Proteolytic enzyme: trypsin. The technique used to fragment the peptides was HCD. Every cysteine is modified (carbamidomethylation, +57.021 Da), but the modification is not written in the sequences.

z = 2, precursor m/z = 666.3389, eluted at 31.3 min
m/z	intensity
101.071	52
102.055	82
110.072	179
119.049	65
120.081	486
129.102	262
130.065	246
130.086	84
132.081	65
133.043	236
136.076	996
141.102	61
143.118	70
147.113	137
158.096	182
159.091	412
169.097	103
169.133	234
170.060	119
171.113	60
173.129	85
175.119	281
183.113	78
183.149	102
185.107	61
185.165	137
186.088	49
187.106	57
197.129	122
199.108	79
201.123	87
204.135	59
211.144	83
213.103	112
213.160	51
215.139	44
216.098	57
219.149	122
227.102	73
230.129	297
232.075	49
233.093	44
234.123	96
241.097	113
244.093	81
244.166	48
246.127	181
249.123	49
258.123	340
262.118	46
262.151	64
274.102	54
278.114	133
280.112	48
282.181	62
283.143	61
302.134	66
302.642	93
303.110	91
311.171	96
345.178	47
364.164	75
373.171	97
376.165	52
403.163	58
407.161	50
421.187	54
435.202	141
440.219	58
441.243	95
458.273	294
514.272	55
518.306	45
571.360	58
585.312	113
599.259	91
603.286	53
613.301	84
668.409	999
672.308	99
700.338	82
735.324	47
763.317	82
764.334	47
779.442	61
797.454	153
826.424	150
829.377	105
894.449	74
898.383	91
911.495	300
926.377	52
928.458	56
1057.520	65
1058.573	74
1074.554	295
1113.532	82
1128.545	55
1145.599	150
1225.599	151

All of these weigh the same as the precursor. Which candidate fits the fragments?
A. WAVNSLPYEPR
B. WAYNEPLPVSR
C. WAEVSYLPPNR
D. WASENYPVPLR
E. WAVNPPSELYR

Choose B, WAYNEPLPVSR. Series b and y, matched ions: 4 for A, 11 for B, 4 for C, 4 for D and 4 for E.

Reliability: 99%
Ion assignments:
102.055,imm. E
136.076,imm. Y
159.091,imm. W
175.119,y1
230.129,a2
258.123,b2
262.151,y2
421.187,b3
441.243,y4-17
458.273,y4
571.360,y5
668.409,y6
779.442,y7-18
797.454,y7
911.495,y8
1074.554,y9
1145.599,y10